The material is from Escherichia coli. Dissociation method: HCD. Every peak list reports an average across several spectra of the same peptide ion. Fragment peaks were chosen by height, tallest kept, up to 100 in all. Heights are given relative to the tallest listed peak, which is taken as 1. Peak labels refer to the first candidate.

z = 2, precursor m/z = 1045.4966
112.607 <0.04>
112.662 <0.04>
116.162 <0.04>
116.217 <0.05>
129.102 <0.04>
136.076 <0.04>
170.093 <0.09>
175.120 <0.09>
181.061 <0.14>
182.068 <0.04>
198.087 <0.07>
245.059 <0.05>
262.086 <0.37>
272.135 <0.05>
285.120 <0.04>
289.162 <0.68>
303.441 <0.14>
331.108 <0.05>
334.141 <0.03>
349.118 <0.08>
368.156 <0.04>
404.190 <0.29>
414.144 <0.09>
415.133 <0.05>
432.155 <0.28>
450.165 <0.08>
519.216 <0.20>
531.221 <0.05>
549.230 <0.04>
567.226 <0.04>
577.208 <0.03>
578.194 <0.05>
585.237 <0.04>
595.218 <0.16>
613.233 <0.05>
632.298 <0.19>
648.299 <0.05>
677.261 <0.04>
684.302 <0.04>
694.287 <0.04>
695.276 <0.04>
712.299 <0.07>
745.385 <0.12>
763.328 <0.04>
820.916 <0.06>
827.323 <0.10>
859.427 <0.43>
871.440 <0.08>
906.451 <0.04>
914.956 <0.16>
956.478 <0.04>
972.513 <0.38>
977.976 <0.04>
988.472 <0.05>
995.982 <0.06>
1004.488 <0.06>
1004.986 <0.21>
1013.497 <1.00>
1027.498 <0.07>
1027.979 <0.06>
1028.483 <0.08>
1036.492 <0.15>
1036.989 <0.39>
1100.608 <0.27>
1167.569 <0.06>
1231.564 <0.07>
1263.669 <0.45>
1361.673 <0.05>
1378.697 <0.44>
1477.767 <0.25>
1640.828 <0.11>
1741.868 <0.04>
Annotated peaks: 175.12 is y1 | 289.16 is y2 | 404.19 is y3 | 519.22 is y4 | 632.30 is y5 | 745.39 is y6 | 859.43 is y7 | 972.51 is y8 | 1100.61 is y9 | 1263.67 is y10 | 1378.70 is y11 | 1477.77 is y12 | 1640.83 is y13 | 820.92 is y13^2 | 1741.87 is y14 | 871.44 is y14^2 | 914.96 is y15^2 | 988.47 is y16^2 | 262.09 is b2 | 349.12 is b3 | 450.17 is b4 | 613.23 is b5 | 712.30 is b6 | 827.32 is b7 | 1231.56 is b10 | 272.14 is y2-NH3 | 1361.67 is y11-NH3 | 906.45 is y15-NH3^2 | 956.48 is y16-CH4SO^2 | 198.09 is b2-CH4SO | 245.06 is b2-NH3 | 285.12 is b3-CH4SO | 331.11 is b3-H2O | 432.16 is b4-H2O | 549.23 is b5-CH4SO | 595.22 is b5-H2O | 648.30 is b6-CH4SO | 694.29 is b6-H2O | 695.28 is b6-NH3 | 763.33 is b7-CH4SO | 1167.57 is b10-CH4SO | 585.24 is a5 | 684.30 is a6 | 1013.50 is precursor-CH4SO^2 | 1036.49 is precursor-H2O^2 | 1036.99 is precursor-NH3^2 | 136.08 is imm(Y)
Candidates, best first:
1. NM(+15.99)STYVDYKINLLDDNR 99%
Modified residues: oxidation on M2 | Bond coverage: 16 of 16 | Order not shown by the fragments: none